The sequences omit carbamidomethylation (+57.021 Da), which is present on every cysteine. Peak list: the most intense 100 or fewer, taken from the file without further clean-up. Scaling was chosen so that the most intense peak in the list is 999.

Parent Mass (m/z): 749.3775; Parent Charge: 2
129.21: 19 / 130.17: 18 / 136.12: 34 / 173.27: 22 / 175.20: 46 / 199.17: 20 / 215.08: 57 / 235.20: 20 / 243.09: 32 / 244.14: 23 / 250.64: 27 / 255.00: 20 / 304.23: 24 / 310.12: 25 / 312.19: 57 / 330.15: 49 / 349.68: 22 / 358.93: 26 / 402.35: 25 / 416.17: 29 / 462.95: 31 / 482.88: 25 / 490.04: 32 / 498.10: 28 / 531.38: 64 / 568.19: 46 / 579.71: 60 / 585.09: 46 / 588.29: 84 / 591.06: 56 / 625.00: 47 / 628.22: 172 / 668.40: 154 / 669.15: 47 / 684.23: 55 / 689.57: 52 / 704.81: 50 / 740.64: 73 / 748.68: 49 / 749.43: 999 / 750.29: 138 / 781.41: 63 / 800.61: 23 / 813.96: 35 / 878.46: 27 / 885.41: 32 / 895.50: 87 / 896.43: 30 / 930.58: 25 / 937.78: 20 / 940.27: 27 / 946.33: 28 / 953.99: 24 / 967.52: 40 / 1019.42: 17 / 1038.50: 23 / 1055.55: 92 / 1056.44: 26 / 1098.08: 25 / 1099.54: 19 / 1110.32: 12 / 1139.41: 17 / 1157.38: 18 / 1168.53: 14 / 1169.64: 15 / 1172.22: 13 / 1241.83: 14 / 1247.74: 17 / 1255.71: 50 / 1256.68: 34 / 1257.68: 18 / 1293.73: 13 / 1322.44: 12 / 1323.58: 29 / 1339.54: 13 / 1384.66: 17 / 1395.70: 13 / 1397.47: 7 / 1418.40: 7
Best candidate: LESLCNIHENIR
Estimated confidence: near certain, 99%
Chemical formula: C62H104N20O21S
Calculated monoisotopic mass: 1496.7406 Da
Explained intensity: 34%
Cleavages seen: 10 of 11
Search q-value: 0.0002
Observed mass: 1496.740 Da
Order taken from the database: N10-I11
Ion assignments: 175.20 y1, 402.35 y3, 531.38 y4, 668.40 y5, 781.41 y6, 895.50 y7, 1055.55 y8, 1168.53 y9, 585.09 y9++, 1255.71 y10, 628.22 y10++, 1384.66 y11, 243.09 b2, 330.15 b3, 967.52 b8, 1323.58 b11, 878.46 y7-NH3, 1038.50 y8-NH3, 312.19 b3-H2O, 215.08 a2, 740.64 p-H2O++, 896.43 y7 iso1, 1056.44 y8 iso1, 1256.68 y10 iso1

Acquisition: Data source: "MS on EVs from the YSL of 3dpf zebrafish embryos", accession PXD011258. Source species: Danio rerio. Embryos dissociated with collagenase I; exosomes isolated from supernatant by ultracentrifugation; GFP-trap enrichment; nanoLC C18 100 min gradient on Orbitrap Fusion, HCD with ion trap MS2. Experimental condition: material: extracellular vesicles. Protease for the digest: trypsin. Mass spectrometer: LTQ Orbitrap. Fragmentation method: HCD. Low-resolution MS/MS; allow 0.5 m/z on fragment masses.